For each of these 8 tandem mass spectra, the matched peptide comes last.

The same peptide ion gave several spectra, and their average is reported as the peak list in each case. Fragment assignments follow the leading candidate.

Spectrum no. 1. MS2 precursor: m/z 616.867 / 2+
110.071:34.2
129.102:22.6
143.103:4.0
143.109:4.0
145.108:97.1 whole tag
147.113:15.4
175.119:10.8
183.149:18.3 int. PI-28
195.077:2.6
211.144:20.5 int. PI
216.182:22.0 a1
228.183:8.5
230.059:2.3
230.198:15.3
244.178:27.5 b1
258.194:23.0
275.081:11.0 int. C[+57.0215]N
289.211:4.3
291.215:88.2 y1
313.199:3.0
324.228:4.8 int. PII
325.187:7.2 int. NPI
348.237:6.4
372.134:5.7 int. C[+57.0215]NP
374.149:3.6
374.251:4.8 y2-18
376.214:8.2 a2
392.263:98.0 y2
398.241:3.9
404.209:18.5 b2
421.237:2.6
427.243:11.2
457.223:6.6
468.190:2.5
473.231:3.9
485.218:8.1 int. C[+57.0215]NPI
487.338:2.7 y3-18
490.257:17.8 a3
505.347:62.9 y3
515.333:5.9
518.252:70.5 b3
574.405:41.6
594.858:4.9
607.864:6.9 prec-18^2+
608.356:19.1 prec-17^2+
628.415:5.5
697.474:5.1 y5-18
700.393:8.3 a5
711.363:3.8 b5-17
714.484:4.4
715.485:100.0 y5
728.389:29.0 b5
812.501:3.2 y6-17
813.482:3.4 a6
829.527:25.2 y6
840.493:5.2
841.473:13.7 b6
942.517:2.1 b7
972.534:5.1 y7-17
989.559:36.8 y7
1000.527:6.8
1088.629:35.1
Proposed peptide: [+144.1021]-VC[+57.0215]NPIITK[+144.1021]
Confidence: 99%
Mods: an iTRAQ 4-plex tag on the N-terminus, carbamidomethylation on C2 and an iTRAQ 4-plex tag on K8 | Bond coverage: 6 of 7

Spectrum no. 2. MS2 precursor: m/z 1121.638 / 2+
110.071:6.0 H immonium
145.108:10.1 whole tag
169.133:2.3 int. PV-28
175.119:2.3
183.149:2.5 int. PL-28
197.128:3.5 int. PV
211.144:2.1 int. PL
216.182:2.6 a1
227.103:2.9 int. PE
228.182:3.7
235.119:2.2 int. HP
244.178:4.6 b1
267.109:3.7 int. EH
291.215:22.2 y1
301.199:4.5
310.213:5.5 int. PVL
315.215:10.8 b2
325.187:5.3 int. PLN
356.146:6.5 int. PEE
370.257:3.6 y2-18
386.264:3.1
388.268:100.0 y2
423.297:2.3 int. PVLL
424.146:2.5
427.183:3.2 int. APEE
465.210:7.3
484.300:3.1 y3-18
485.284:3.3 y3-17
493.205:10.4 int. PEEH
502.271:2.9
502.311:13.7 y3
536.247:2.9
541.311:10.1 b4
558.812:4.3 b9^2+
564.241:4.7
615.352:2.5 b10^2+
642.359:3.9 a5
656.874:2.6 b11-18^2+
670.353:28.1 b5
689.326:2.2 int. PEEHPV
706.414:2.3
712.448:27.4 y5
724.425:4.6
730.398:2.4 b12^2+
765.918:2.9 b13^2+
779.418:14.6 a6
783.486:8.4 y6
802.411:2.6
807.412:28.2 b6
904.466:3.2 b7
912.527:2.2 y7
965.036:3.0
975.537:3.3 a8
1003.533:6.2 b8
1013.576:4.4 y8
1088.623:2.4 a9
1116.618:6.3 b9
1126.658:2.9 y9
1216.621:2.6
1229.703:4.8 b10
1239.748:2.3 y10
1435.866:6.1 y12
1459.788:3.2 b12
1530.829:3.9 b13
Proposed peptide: [+144.1021]-VAPEEHPVLLTEAPLNPK[+144.1021]
Confidence: 99%
Mods: an iTRAQ 4-plex tag on the N-terminus and an iTRAQ 4-plex tag on K18 | Bond coverage: 15 of 17

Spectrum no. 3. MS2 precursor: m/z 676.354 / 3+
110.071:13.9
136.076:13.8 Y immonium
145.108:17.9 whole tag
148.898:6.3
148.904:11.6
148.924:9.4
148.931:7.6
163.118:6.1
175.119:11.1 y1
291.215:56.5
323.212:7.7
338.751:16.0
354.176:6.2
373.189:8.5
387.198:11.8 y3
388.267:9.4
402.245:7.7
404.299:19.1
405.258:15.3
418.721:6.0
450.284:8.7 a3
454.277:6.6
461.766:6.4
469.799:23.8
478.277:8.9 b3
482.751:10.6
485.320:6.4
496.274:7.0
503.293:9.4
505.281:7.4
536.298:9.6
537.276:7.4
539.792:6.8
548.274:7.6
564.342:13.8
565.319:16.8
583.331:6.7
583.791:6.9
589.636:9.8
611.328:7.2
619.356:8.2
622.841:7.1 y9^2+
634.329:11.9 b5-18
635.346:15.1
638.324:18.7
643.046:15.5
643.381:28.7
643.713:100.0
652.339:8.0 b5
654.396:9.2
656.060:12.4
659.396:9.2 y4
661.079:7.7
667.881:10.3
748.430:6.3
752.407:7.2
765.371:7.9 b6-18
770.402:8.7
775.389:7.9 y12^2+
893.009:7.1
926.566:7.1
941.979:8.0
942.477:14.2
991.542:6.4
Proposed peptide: [+144.1021]-YGISSMIQSQEK[+144.1021]PDR
Confidence: 99%
Mods: an iTRAQ 4-plex tag on the N-terminus and an iTRAQ 4-plex tag on K12 | Bond coverage: 6 of 14

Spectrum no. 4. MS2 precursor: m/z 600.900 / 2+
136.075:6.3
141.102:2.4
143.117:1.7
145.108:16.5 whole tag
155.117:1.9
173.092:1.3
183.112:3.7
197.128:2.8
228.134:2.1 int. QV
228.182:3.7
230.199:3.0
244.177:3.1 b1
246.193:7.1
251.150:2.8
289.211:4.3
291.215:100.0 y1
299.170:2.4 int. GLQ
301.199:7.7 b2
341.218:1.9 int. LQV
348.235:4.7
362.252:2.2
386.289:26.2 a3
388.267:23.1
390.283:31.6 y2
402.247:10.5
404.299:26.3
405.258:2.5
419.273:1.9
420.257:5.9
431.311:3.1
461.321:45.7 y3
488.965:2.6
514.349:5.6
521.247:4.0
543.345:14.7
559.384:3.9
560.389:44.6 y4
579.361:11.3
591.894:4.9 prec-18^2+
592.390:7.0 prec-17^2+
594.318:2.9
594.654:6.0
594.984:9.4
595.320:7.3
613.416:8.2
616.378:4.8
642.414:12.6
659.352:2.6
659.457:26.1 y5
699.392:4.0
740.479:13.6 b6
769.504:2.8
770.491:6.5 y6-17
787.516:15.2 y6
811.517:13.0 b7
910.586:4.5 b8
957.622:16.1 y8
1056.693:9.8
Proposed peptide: [+144.1021]-VGLQVVAVK[+144.1021]
Confidence: 99%
Mods: an iTRAQ 4-plex tag on the N-terminus and an iTRAQ 4-plex tag on K9 | Bond coverage: 8 of 8

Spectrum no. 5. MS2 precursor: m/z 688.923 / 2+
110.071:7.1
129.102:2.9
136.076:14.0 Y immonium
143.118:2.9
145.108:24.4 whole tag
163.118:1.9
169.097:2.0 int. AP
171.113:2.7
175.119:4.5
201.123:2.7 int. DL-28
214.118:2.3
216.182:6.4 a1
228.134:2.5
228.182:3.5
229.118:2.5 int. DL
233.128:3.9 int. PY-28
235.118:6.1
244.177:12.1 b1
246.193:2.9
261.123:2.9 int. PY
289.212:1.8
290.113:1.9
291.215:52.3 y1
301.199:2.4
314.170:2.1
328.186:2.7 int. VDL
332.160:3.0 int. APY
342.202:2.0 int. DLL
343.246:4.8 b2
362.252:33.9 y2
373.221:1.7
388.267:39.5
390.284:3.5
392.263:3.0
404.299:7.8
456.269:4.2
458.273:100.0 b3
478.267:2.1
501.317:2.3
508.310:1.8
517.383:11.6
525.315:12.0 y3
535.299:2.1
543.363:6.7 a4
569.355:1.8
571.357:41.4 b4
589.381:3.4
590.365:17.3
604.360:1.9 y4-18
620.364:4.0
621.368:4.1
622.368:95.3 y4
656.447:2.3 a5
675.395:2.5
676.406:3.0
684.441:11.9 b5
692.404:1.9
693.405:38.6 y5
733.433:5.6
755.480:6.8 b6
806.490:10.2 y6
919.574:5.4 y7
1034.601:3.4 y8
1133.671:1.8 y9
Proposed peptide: [+144.1021]-VVDLLAPYAK[+144.1021]
Confidence: 99%
Mods: an iTRAQ 4-plex tag on the N-terminus and an iTRAQ 4-plex tag on K10 | Bond coverage: 9 of 9

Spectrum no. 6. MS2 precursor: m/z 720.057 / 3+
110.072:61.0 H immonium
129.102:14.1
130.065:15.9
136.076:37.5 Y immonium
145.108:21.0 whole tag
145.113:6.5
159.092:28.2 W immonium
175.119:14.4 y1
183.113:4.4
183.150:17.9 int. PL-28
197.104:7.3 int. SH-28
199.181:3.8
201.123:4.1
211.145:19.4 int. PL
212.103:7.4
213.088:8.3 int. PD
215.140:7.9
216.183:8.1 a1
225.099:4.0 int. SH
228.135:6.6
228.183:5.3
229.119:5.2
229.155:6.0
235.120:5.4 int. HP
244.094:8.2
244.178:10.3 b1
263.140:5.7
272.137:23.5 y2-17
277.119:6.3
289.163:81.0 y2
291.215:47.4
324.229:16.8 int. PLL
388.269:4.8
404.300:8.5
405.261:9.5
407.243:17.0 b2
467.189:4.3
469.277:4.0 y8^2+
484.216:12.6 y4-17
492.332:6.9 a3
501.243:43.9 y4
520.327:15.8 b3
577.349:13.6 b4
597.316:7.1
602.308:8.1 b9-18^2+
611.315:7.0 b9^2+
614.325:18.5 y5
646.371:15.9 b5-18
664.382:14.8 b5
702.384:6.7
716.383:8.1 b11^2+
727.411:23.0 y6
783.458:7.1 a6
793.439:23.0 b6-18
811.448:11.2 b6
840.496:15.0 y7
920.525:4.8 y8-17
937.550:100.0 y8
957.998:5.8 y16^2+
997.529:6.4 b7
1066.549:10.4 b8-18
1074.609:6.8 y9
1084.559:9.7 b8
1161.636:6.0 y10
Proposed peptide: [+144.1021]-VYIGSFWSHPLLIPDNR
Confidence: 99%
Mods: an iTRAQ 4-plex tag on the N-terminus | Bond coverage: 15 of 16

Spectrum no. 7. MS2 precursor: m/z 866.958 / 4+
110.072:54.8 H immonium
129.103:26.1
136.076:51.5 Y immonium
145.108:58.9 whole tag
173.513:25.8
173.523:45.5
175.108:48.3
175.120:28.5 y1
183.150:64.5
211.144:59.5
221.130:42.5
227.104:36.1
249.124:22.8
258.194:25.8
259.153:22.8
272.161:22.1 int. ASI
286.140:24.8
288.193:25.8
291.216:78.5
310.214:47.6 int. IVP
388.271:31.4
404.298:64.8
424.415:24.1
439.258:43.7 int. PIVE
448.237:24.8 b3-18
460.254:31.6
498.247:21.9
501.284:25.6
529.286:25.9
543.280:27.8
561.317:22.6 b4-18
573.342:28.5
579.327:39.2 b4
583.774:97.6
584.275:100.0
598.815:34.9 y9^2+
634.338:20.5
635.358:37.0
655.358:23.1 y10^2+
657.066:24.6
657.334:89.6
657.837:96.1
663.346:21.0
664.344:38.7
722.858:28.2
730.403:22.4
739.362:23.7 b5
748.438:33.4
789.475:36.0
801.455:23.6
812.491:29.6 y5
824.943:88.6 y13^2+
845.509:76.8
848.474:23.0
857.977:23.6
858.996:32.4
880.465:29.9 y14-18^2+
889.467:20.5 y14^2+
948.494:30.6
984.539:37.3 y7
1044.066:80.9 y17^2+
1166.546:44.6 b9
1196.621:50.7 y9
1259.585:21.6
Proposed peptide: [+144.1021]-YASIC[+57.0215]QQNGIVPIVEPEILPDGDHDLK[+144.1021]R
Confidence: 90%
Mods: an iTRAQ 4-plex tag on the N-terminus, carbamidomethylation on C5 and an iTRAQ 4-plex tag on K27 | Bond coverage: 11 of 27

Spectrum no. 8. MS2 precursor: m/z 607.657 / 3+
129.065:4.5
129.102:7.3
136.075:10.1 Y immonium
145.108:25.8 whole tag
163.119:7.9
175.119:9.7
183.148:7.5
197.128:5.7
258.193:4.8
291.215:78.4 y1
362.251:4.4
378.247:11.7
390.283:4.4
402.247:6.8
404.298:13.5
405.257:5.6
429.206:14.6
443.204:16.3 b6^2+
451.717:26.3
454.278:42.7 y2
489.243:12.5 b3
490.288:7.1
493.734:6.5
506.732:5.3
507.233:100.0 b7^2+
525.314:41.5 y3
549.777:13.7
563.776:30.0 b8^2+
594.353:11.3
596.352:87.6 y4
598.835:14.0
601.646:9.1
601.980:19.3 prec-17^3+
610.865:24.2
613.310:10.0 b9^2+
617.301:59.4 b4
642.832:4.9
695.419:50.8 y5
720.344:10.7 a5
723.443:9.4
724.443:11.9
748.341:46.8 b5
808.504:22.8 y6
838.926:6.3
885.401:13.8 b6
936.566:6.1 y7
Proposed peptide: [+144.1021]-TNEQMHQLVAAYK[+144.1021]
Confidence: 99%
Mods: an iTRAQ 4-plex tag on the N-terminus and an iTRAQ 4-plex tag on K13 | Bond coverage: 10 of 12

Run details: The sample was obtained from Plasmodium falciparum. Fragmentation type: HCD.